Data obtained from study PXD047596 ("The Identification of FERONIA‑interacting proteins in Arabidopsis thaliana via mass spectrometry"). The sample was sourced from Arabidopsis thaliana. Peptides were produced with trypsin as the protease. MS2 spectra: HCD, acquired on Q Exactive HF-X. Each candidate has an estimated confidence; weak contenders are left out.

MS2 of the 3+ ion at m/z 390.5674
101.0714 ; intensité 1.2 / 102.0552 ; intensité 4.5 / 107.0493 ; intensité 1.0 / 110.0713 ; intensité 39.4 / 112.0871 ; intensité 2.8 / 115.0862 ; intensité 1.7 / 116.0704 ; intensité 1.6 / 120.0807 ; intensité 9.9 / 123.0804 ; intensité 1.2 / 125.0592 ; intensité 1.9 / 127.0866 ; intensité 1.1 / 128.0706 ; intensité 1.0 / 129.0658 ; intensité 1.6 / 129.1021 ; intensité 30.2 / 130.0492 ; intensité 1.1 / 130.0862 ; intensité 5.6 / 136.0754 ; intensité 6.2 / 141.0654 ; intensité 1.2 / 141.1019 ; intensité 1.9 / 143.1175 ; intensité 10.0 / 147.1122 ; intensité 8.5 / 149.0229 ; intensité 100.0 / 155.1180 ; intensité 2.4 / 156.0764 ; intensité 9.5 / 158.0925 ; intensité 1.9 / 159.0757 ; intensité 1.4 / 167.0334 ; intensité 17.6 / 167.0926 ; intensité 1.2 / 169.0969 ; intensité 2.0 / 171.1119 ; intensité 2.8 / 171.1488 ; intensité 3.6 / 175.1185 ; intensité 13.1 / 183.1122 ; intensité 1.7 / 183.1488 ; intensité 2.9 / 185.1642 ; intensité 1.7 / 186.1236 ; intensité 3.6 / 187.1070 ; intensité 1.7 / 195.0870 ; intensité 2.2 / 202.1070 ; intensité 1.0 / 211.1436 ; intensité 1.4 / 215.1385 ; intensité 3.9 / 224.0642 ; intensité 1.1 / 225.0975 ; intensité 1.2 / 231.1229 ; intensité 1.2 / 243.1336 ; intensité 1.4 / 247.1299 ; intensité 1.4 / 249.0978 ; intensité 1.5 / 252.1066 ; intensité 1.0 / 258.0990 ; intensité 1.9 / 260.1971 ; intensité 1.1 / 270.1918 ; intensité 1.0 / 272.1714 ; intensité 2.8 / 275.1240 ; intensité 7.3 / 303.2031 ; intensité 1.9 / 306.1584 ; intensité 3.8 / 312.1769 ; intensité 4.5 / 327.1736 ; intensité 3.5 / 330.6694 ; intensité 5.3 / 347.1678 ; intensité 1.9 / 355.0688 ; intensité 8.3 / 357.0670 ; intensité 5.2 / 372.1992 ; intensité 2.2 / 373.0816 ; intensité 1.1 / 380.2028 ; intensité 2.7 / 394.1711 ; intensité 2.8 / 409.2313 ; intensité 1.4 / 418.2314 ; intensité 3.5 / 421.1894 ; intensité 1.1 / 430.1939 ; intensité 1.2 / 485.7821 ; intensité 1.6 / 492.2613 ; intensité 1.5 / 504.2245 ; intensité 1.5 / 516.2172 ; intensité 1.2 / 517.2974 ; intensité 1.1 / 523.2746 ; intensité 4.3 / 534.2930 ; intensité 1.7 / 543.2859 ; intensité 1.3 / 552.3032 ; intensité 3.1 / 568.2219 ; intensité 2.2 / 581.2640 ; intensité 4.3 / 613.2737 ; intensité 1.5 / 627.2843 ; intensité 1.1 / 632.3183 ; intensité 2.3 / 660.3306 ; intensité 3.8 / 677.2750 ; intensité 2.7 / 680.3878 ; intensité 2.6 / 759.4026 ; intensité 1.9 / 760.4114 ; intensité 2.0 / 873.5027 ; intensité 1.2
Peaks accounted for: 129.1021 y1-H2O, 147.1122 y1, 130.0862 y1-NH3, 418.2314 y4, 632.3183 y6, 372.1992 y7-NH3 2+, 760.4114 y7, 303.2031 y3, 183.1122 b2-NH3, 485.7821 y9 2+, 873.5027 y8, 517.2974 y5
Potential peptides:
* KAPLKDVN[+0.9840]GVK | highly likely, 90%
Mods: deamidation on N8
Chemical formula: C52H92N14O16
Monoisotopic mass: 1168.6816 Da
Precursor error: -1.0 ppm
Explained intensity: 15%
Backbone bonds with an ion: 8 of 10
Measured neutral mass: 1168.680 Da
Order taken from the database: K1-A2, G9-V10